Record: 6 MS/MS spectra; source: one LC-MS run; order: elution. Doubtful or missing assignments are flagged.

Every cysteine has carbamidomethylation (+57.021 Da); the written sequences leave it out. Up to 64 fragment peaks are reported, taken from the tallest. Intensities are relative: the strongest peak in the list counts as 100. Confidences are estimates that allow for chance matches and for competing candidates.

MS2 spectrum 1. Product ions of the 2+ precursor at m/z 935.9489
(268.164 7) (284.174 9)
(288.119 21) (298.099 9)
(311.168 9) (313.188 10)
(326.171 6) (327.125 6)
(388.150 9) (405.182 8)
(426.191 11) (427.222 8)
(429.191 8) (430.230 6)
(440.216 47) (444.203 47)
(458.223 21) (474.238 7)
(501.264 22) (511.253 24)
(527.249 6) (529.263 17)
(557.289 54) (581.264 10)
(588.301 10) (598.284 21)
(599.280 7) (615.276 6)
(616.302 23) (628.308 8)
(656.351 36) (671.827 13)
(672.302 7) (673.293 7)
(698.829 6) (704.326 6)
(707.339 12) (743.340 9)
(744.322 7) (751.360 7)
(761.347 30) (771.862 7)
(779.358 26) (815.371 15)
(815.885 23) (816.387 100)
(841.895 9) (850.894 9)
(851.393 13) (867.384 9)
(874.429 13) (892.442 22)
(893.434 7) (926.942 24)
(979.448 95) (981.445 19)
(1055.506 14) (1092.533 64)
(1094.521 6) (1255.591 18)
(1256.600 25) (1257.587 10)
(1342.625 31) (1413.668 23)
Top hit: GLASEASYLYCVLCHK (prob. 99%)
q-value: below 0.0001
Neutral mass: 1869.883 Da
Labelled peaks:
(268.164 7)(unknown) (284.174 9)(y2)
(288.119 21)(internal ASE) (298.099 9)(internal CH)
(311.168 9)(b4-H2O) (313.188 10)(unknown)
(326.171 6)(unknown) (327.125 6)(unknown)
(388.150 9)(unknown) (405.182 8)(unknown)
(426.191 11)(y3-H2O) (427.222 8)(unknown)
(429.191 8)(unknown) (430.230 6)(a5)
(440.216 47)(b5-H2O) (444.203 47)(y3)
(458.223 21)(b5) (474.238 7)(unknown)
(501.264 22)(a6) (511.253 24)(b6-H2O)
(527.249 6)(internal SYLY) (529.263 17)(b6)
(557.289 54)(y4) (581.264 10)(unknown)
(588.301 10)(a7) (598.284 21)(b7-H2O)
(599.280 7)(unknown) (615.276 6)(unknown)
(616.302 23)(b7) (628.308 8)(y9++)
(656.351 36)(y5) (671.827 13)(y10++)
(672.302 7)(unknown) (673.293 7)(unknown)
(698.829 6)(y11-NH3++) (704.326 6)(unknown)
(707.339 12)(y11++) (743.340 9)(unknown)
(744.322 7)(unknown) (751.360 7)(a8)
(761.347 30)(b8-H2O) (771.862 7)(y12++)
(779.358 26)(b8) (815.371 15)(y13++)
(815.885 23)(unknown) (816.387 100)(y6)
(841.895 9)(y14-H2O++) (850.894 9)(y14++)
(851.393 13)(y14++ isotope) (867.384 9)(unknown)
(874.429 13)(b9-H2O) (892.442 22)(b9)
(893.434 7)(unknown) (926.942 24)(precursor-H2O++)
(979.448 95)(y7) (981.445 19)(unknown)
(1055.506 14)(b10) (1092.533 64)(y8)
(1094.521 6)(unknown) (1255.591 18)(y9)
(1256.600 25)(y9 isotope) (1257.587 10)(unknown)
(1342.625 31)(y10) (1413.668 23)(y11)

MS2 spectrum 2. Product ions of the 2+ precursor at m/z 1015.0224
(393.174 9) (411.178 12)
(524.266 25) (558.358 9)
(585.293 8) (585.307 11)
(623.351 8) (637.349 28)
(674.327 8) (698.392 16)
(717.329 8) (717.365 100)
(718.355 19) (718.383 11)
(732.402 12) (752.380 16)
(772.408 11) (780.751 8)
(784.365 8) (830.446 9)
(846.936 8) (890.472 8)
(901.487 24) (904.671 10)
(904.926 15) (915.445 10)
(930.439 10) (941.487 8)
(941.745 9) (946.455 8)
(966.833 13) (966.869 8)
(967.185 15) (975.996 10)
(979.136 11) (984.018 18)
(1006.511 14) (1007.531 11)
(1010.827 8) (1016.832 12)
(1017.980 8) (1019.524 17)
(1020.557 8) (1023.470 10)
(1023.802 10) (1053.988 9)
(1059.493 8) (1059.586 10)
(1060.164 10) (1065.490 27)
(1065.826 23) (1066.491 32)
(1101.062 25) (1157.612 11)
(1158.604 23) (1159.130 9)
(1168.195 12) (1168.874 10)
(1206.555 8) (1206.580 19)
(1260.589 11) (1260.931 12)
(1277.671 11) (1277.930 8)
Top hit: HCILIDYGGVAIPNSPFR (prob. 90%)
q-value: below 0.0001
Neutral mass: 2028.030 Da
Labelled peaks:
(393.174 9)(b3-H2O) (411.178 12)(b3)
(524.266 25)(b4) (558.358 9)(unknown)
(585.293 8)(unknown) (585.307 11)(unknown)
(623.351 8)(unknown) (637.349 28)(b5)
(674.327 8)(unknown) (698.392 16)(unknown)
(717.329 8)(unknown) (717.365 100)(y6)
(718.355 19)(unknown) (718.383 11)(unknown)
(732.402 12)(unknown) (752.380 16)(b6)
(772.408 11)(unknown) (780.751 8)(unknown)
(784.365 8)(unknown) (830.446 9)(y7)
(846.936 8)(unknown) (890.472 8)(unknown)
(901.487 24)(y8) (904.671 10)(unknown)
(904.926 15)(unknown) (915.445 10)(b7)
(930.439 10)(unknown) (941.487 8)(unknown)
(941.745 9)(unknown) (946.455 8)(unknown)
(966.833 13)(unknown) (966.869 8)(unknown)
(967.185 15)(unknown) (975.996 10)(unknown)
(979.136 11)(unknown) (984.018 18)(unknown)
(1006.511 14)(precursor-NH3++) (1007.531 11)(unknown)
(1010.827 8)(unknown) (1016.832 12)(unknown)
(1017.980 8)(unknown) (1019.524 17)(unknown)
(1020.557 8)(unknown) (1023.470 10)(unknown)
(1023.802 10)(unknown) (1053.988 9)(unknown)
(1059.493 8)(unknown) (1059.586 10)(unknown)
(1060.164 10)(unknown) (1065.490 27)(unknown)
(1065.826 23)(unknown) (1066.491 32)(unknown)
(1101.062 25)(unknown) (1157.612 11)(unknown)
(1158.604 23)(unknown) (1159.130 9)(unknown)
(1168.195 12)(unknown) (1168.874 10)(unknown)
(1206.555 8)(unknown) (1206.580 19)(unknown)
(1260.589 11)(unknown) (1260.931 12)(unknown)
(1277.671 11)(y12) (1277.930 8)(unknown)

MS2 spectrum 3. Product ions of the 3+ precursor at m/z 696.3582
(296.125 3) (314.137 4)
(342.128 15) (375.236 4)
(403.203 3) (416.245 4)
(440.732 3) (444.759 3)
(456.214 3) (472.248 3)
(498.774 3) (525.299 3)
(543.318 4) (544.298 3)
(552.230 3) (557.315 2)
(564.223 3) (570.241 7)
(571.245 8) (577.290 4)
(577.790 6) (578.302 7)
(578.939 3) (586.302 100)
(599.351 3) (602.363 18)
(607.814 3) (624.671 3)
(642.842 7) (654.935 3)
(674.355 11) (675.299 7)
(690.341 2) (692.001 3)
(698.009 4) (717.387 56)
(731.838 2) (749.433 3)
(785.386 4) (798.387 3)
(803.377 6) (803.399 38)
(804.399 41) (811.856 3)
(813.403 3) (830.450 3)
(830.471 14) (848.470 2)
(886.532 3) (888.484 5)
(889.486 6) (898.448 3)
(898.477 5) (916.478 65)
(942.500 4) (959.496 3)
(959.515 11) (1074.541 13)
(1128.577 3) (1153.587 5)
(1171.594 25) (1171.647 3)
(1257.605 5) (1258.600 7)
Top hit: KIDVSMEIPDEIDLNSLR (prob. 50%); or KLDVSMEIPDEIDLNSLR (prob. 50%)
Neutral mass: 2086.053 Da
Labelled peaks, taking the likeliest candidate:
(296.125 3)(unknown) (314.137 4)(unknown)
(342.128 15)(internal PDE) (375.236 4)(y3)
(403.203 3)(unknown) (416.245 4)(unknown)
(440.732 3)(unknown) (444.759 3)(unknown)
(456.214 3)(unknown) (472.248 3)(y4-NH3)
(498.774 3)(unknown) (525.299 3)(b5-H2O)
(543.318 4)(b5) (544.298 3)(unknown)
(552.230 3)(unknown) (557.315 2)(unknown)
(564.223 3)(unknown) (570.241 7)(internal PDEID)
(571.245 8)(unknown) (577.290 4)(y10-H2O++)
(577.790 6)(y10-NH3++) (578.302 7)(unknown)
(578.939 3)(unknown) (586.302 100)(y10++)
(599.351 3)(unknown) (602.363 18)(y5)
(607.814 3)(unknown) (624.671 3)(unknown)
(642.842 7)(y11++) (654.935 3)(unknown)
(674.355 11)(b6) (675.299 7)(unknown)
(690.341 2)(unknown) (692.001 3)(unknown)
(698.009 4)(unknown) (717.387 56)(y6)
(731.838 2)(unknown) (749.433 3)(unknown)
(785.386 4)(b7-H2O) (798.387 3)(unknown)
(803.377 6)(unknown) (803.399 38)(b7)
(804.399 41)(unknown) (811.856 3)(unknown)
(813.403 3)(unknown) (830.450 3)(unknown)
(830.471 14)(y7) (848.470 2)(unknown)
(886.532 3)(unknown) (888.484 5)(a8)
(889.486 6)(unknown) (898.448 3)(unknown)
(898.477 5)(b8-H2O) (916.478 65)(b8)
(942.500 4)(y8-NH3) (959.496 3)(unknown)
(959.515 11)(y8) (1074.541 13)(y9)
(1128.577 3)(b10) (1153.587 5)(y10-H2O)
(1171.594 25)(y10) (1171.647 3)(unknown)
(1257.605 5)(b11) (1258.600 7)(b11 isotope)

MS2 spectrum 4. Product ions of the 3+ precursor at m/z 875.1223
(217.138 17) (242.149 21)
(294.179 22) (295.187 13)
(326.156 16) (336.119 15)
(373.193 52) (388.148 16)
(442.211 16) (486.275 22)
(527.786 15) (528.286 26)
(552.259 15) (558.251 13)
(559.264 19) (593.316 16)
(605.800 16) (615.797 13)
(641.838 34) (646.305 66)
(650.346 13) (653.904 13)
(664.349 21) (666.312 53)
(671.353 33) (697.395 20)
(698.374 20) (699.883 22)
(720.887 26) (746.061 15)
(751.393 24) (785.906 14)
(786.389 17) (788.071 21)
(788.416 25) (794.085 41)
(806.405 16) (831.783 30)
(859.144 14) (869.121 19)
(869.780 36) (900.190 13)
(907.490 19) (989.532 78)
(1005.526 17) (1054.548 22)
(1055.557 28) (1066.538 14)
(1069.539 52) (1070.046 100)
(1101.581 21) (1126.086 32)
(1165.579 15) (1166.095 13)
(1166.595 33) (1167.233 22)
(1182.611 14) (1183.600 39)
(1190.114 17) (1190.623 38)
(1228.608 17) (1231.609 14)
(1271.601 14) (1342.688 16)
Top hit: MLQICPEKDIIVEFIKNEEFK (prob. 99%)
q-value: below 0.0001
Neutral mass: 2622.345 Da
Labelled peaks:
(217.138 17)(a2) (242.149 21)(internal LQ)
(294.179 22)(y2) (295.187 13)(unknown)
(326.156 16)(unknown) (336.119 15)(unknown)
(373.193 52)(b3) (388.148 16)(unknown)
(442.211 16)(unknown) (486.275 22)(b4)
(527.786 15)(y8++) (528.286 26)(unknown)
(552.259 15)(y4) (558.251 13)(unknown)
(559.264 19)(unknown) (593.316 16)(unknown)
(605.800 16)(b10-H2O++) (615.797 13)(unknown)
(641.838 34)(y10++) (646.305 66)(b5)
(650.346 13)(unknown) (653.904 13)(unknown)
(664.349 21)(unknown) (666.312 53)(y5)
(671.353 33)(b11++) (697.395 20)(unknown)
(698.374 20)(y11++) (699.883 22)(unknown)
(720.887 26)(b12++) (746.061 15)(unknown)
(751.393 24)(unknown) (785.906 14)(unknown)
(786.389 17)(unknown) (788.071 21)(unknown)
(788.416 25)(unknown) (794.085 41)(unknown)
(806.405 16)(unknown) (831.783 30)(unknown)
(859.144 14)(unknown) (869.121 19)(precursor-H2O+++)
(869.780 36)(unknown) (900.190 13)(unknown)
(907.490 19)(y7) (989.532 78)(y16++)
(1005.526 17)(unknown) (1054.548 22)(y8)
(1055.557 28)(y8 isotope) (1066.538 14)(unknown)
(1069.539 52)(y17++) (1070.046 100)(y17++ isotope)
(1101.581 21)(unknown) (1126.086 32)(y18++)
(1165.579 15)(b19++) (1166.095 13)(unknown)
(1166.595 33)(y9-NH3) (1167.233 22)(unknown)
(1182.611 14)(unknown) (1183.600 39)(y9)
(1190.114 17)(y19++) (1190.623 38)(y19++ isotope)
(1228.608 17)(b10) (1231.609 14)(unknown)
(1271.601 14)(unknown) (1342.688 16)(unknown)

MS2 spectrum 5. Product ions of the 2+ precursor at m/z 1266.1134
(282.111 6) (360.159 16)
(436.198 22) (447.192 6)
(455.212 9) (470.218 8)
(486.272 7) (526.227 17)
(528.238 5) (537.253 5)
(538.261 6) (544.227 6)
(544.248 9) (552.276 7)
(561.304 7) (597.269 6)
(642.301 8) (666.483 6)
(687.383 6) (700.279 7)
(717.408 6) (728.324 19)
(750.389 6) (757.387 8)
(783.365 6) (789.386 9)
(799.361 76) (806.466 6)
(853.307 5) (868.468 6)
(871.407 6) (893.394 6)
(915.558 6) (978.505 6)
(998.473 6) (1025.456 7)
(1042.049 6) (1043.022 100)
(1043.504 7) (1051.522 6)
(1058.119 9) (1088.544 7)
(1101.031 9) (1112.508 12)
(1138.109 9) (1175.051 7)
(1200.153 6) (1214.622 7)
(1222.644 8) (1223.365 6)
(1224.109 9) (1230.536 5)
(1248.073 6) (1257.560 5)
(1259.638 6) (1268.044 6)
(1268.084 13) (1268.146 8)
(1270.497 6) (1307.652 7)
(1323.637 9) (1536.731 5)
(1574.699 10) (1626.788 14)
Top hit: SPFDPPSAPEAPLIDEIFATTCR (prob. 90%)
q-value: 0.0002
Neutral mass: 2530.212 Da
Labelled peaks:
(282.111 6)(unknown) (360.159 16)(internal PFD)
(436.198 22)(y3) (447.192 6)(b4)
(455.212 9)(unknown) (470.218 8)(unknown)
(486.272 7)(unknown) (526.227 17)(b5-H2O)
(528.238 5)(unknown) (537.253 5)(y4)
(538.261 6)(unknown) (544.227 6)(unknown)
(544.248 9)(b5) (552.276 7)(unknown)
(561.304 7)(unknown) (597.269 6)(unknown)
(642.301 8)(unknown) (666.483 6)(unknown)
(687.383 6)(unknown) (700.279 7)(unknown)
(717.408 6)(unknown) (728.324 19)(b7)
(750.389 6)(unknown) (757.387 8)(unknown)
(783.365 6)(unknown) (789.386 9)(unknown)
(799.361 76)(b8) (806.466 6)(unknown)
(853.307 5)(unknown) (868.468 6)(unknown)
(871.407 6)(unknown) (893.394 6)(unknown)
(915.558 6)(unknown) (978.505 6)(unknown)
(998.473 6)(unknown) (1025.456 7)(b10)
(1042.049 6)(unknown) (1043.022 100)(y19++)
(1043.504 7)(unknown) (1051.522 6)(unknown)
(1058.119 9)(unknown) (1088.544 7)(unknown)
(1101.031 9)(unknown) (1112.508 12)(y9)
(1138.109 9)(unknown) (1175.051 7)(unknown)
(1200.153 6)(unknown) (1214.622 7)(unknown)
(1222.644 8)(unknown) (1223.365 6)(unknown)
(1224.109 9)(unknown) (1230.536 5)(unknown)
(1248.073 6)(unknown) (1257.560 5)(unknown)
(1259.638 6)(unknown) (1268.044 6)(unknown)
(1268.084 13)(unknown) (1268.146 8)(unknown)
(1270.497 6)(unknown) (1307.652 7)(unknown)
(1323.637 9)(unknown) (1536.731 5)(unknown)
(1574.699 10)(unknown) (1626.788 14)(unknown)

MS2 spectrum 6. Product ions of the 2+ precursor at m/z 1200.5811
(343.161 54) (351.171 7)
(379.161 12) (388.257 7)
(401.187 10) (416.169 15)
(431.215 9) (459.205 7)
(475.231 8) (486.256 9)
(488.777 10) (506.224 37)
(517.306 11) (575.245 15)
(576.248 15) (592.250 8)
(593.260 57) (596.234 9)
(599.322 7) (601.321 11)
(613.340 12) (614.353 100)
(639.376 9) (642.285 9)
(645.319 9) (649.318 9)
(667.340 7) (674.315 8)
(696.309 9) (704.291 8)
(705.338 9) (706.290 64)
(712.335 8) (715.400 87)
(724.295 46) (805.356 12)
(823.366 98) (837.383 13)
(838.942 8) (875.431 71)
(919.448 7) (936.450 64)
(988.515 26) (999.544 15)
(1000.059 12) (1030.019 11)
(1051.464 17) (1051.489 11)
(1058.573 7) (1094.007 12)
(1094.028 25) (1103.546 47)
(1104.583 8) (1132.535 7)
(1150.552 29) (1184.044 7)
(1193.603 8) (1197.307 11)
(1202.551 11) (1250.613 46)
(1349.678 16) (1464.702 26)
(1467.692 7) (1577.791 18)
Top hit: DVQYSMVLDVFDLCTPELQK (prob. 99%)
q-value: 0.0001
Neutral mass: 2399.148 Da
Labelled peaks:
(343.161 54)(b3) (351.171 7)(unknown)
(379.161 12)(internal QYS) (388.257 7)(y3)
(401.187 10)(unknown) (416.169 15)(unknown)
(431.215 9)(unknown) (459.205 7)(unknown)
(475.231 8)(unknown) (486.256 9)(unknown)
(488.777 10)(unknown) (506.224 37)(b4)
(517.306 11)(y4) (575.245 15)(b5-H2O)
(576.248 15)(unknown) (592.250 8)(unknown)
(593.260 57)(b5) (596.234 9)(unknown)
(599.322 7)(unknown) (601.321 11)(unknown)
(613.340 12)(unknown) (614.353 100)(y5)
(639.376 9)(unknown) (642.285 9)(unknown)
(645.319 9)(unknown) (649.318 9)(unknown)
(667.340 7)(unknown) (674.315 8)(unknown)
(696.309 9)(unknown) (704.291 8)(unknown)
(705.338 9)(unknown) (706.290 64)(b6-H2O)
(712.335 8)(unknown) (715.400 87)(y6)
(724.295 46)(b6) (805.356 12)(b7-H2O)
(823.366 98)(b7) (837.383 13)(unknown)
(838.942 8)(y14++) (875.431 71)(y7)
(919.448 7)(unknown) (936.450 64)(b8)
(988.515 26)(y8) (999.544 15)(unknown)
(1000.059 12)(unknown) (1030.019 11)(unknown)
(1051.464 17)(unknown) (1051.489 11)(b9)
(1058.573 7)(unknown) (1094.007 12)(unknown)
(1094.028 25)(unknown) (1103.546 47)(y9)
(1104.583 8)(unknown) (1132.535 7)(b10-H2O)
(1150.552 29)(b10) (1184.044 7)(unknown)
(1193.603 8)(unknown) (1197.307 11)(unknown)
(1202.551 11)(unknown) (1250.613 46)(y10)
(1349.678 16)(y11) (1464.702 26)(y12)
(1467.692 7)(unknown) (1577.791 18)(y13)

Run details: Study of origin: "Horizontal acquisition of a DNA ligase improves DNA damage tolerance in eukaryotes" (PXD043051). This sample is of Adineta vaga origin. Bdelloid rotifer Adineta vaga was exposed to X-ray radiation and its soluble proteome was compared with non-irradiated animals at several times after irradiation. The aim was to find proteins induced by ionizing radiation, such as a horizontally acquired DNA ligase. Recorded for this sample: material: whole animal soluble protein extract. Proteins were proteolysed with trypsin. Instrument: timsTOF Pro.